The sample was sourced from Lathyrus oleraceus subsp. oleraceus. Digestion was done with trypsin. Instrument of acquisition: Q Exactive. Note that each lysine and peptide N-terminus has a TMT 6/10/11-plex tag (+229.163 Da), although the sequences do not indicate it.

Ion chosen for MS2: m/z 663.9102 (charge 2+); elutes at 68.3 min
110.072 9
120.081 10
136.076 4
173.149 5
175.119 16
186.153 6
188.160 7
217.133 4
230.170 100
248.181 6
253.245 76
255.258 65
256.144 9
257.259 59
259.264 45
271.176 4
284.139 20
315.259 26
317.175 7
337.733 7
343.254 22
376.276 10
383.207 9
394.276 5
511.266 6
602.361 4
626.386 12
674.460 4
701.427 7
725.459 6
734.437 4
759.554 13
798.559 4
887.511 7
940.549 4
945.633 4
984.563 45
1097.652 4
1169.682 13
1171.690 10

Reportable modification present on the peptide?
No, none to report.

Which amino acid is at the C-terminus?
Arginine, written R.

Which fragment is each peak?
{"175.119": "y(1) +R", "602.361": "y(5)", "701.427": "y(6) +V", "887.511": "y(7) +W", "984.563": "y(8) +P", "343.254": "b(1) +L", "626.386": "b(3) +PW", "725.459": "b(4) +V", "940.549": "b(6) +QS", "271.176": "y(2)-NH3", "315.259": "a(1)", "383.207": "internal PWV", "511.266": "internal PWVQ", "230.170": "intact tag"}

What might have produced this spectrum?
LPWVQSVIR
Confidence: 99%
Not ruled out: -

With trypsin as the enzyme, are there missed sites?
No missed cleavages.